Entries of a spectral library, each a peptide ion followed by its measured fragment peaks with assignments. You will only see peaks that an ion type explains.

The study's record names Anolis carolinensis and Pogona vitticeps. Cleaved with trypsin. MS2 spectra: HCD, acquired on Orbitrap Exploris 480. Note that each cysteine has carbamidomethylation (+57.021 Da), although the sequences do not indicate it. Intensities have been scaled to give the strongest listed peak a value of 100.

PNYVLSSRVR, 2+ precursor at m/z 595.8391
112.087 8 Imm-R-NH3
136.076 6 Imm-Y
175.119 40 y1
184.109 12 a2
212.104 100 b2
274.188 7 y2
347.175 8 a3
375.167 78 b3
408.758 7 y7++
446.241 13 a4
474.239 25 b4
490.292 26 y8++
517.320 6 y4
538.802 6 y9-NH3++
547.311 44 y9++
586.833 44 precursor-H2O++
604.356 28 y5
700.414 54 y6-NH3
717.435 52 y6
799.484 29 y7-NH3
816.507 35 y7
917.484 16 b8
962.548 36 y8-NH3
979.563 28 y8
988.561 12 a9
1016.557 11 b9
1076.589 29 y9-NH3
1093.614 21 y9
Estimated probability: 0.99

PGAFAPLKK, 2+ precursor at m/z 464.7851
120.081 10 Imm-F
127.087 15 a2
129.103 100 y1-H2O
130.087 23 y1-NH3
147.113 33 y1
155.082 48 b2
226.121 36 b3
275.210 25 y2
276.135 8 GAF internal
282.181 4 APL internal
339.240 35 PLK internal
345.194 12 a4
373.187 13 b4
388.295 7 y3
410.279 4 APLK internal
444.224 27 b5
485.348 56 y4
541.276 6 b6
556.383 21 y5
654.368 7 b7
703.450 26 y6
774.488 29 y7
831.512 99 y8
Estimated probability: 0.99